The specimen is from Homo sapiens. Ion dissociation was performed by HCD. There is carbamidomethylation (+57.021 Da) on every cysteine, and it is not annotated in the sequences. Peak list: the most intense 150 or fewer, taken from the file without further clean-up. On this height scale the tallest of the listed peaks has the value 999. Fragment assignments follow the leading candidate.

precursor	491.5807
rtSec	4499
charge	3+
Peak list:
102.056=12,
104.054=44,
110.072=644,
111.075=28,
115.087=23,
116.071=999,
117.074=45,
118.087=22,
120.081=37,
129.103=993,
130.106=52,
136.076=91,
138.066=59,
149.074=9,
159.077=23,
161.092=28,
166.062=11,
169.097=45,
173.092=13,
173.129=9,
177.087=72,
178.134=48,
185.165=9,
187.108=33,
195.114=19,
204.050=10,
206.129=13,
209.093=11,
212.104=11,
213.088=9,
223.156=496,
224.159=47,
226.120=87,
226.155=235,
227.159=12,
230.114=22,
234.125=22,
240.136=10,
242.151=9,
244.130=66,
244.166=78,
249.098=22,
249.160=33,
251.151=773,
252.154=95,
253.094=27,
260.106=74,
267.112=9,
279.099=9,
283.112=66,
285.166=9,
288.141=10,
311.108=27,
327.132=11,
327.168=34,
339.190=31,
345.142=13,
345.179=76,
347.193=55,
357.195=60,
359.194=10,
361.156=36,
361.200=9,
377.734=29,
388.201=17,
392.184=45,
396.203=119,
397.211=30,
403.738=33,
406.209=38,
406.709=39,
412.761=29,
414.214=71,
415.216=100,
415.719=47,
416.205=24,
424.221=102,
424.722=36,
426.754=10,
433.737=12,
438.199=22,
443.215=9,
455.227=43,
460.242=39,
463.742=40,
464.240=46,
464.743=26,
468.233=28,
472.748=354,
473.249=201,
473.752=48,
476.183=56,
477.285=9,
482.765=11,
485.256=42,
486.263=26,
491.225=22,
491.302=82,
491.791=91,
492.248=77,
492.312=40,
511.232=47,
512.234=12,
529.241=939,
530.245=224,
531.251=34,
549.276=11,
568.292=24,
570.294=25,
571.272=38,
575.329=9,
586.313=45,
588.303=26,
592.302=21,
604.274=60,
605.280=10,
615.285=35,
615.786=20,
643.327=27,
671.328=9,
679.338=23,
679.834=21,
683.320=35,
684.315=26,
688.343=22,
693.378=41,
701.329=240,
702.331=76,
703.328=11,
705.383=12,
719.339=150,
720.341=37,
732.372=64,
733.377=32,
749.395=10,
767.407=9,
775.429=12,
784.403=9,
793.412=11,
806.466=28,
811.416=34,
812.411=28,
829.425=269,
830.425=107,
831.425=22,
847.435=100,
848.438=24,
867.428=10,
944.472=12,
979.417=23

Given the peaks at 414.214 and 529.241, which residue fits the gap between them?
Difference 115.027, in line with aspartate (D) (residue mass 115.027).

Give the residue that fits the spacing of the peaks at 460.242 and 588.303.
The gap comes to 128.061. The residue that fits is glutamine (Q), residue mass 128.059.

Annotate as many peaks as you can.
y1	116.071
y2	244.166
y3	359.194
y4	460.242
y5	588.303
y6	719.339
y7	847.435
y7^2	424.221
y8^2	472.748
b2	251.151
b3	414.214
b4	529.241
b7^2	443.215
b10^2	615.285
b11^2	679.338
y2-H2O	226.155
y5-H2O	570.294
y5-NH3	571.272
y6-H2O	701.329
y7-H2O	829.425
y7-H2O^2	415.216
y8-H2O^2	463.742
y8-NH3^2	464.240
b3-H2O	396.203
b4-H2O	511.232
b7-H2O	867.428
a2	223.156
int. QT-H2O	212.104
int. DP	213.088
int. QT	230.114
int. DK	244.130
int. MQ	260.106
int. YD	279.099
int. QTD-H2O	327.132
int. TDK-H2O	327.168
int. QTD	345.142
int. TDK	345.179
int. PKM	357.195
int. MQT	361.156
int. KMQ	388.201
int. LYD	392.184
int. MQTD	476.183
int. PKMQ	485.256
Imm-M	104.054
Imm-H	110.072
Imm-Y	136.076
Imm-H isotope	111.075
y1 isotope	117.074
a2 isotope	224.159
y2-H2O isotope	227.159
b2 isotope	252.154
b3-H2O isotope	397.211
y7-H2O^2 isotope	415.719
y7^2 isotope	424.722
y8-NH3^2 isotope	464.743
y8^2 isotope	473.249
y8^2 2nd isotope	473.752
int. PKMQ isotope	486.263
b4-H2O isotope	512.234
b4 isotope	530.245
b4 2nd isotope	531.251
b10^2 isotope	615.786
b11^2 isotope	679.834
y6-H2O isotope	702.331
y6-H2O 2nd isotope	703.328
y6 isotope	720.341
y7-H2O isotope	830.425
y7-H2O 2nd isotope	831.425
y7 isotope	848.438

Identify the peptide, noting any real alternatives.
- HLYDPKMQTDKP - near certain

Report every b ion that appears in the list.
b2, b3, b4, b7, b10 and b11.

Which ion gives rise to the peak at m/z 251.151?
m/z 251.151, ion b2, the first 2 residues (HL), charge 1+.